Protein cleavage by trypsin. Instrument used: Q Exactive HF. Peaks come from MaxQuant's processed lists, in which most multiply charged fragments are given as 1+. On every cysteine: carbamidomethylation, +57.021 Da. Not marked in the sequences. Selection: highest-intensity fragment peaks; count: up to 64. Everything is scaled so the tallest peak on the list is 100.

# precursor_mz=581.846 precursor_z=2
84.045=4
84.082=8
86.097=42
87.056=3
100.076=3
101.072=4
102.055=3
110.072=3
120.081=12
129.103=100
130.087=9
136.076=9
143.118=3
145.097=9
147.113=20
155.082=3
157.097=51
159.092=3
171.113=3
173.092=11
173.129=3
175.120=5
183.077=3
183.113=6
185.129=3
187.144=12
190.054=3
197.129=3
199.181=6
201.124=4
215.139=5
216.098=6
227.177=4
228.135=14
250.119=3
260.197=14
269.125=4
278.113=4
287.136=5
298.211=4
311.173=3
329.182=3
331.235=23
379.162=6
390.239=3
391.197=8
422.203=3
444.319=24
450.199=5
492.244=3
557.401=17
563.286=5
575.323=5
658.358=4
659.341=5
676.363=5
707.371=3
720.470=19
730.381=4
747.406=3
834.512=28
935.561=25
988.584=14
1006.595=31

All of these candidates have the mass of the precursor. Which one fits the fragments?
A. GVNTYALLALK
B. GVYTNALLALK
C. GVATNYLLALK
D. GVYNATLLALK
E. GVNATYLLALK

C, GVATNYLLALK. Per candidate, the matched b and y ions number 7 for A, 7 for B, 12 for C, 7 for D and 8 for E.

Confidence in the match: confident
Fragment ions:
147.113: y1 +K
260.197: y2 +L
331.235: y3 +A
444.319: y4 +L
557.401: y5 +L
720.470: y6 +Y
834.512: y7 +N
935.561: y8 +T
1006.595: y9 +A
157.097: b2 +GV
228.135: b3 +A
329.182: b4 +T
130.087: y1-NH3
988.584: y9-H2O
311.173: b4-H2O
129.103: a2
143.118: VA-CO internal
145.097: AT-CO internal
155.082: AT-H2O internal
171.113: VA internal
173.092: AT internal
185.129: LA internal
199.181: LL-CO internal
216.098: TN internal
227.177: LL internal
250.119: NY-CO internal
269.125: ATN-H2O internal
278.113: NY internal
287.136: ATN internal
298.211: LLA internal
379.162: TNY internal
390.239: YLL internal
391.197: NYL internal
450.199: ATNY internal
492.244: TNYL internal
84.082: immonium K-NH3
86.097: immonium L/I
87.056: immonium N
136.076: immonium Y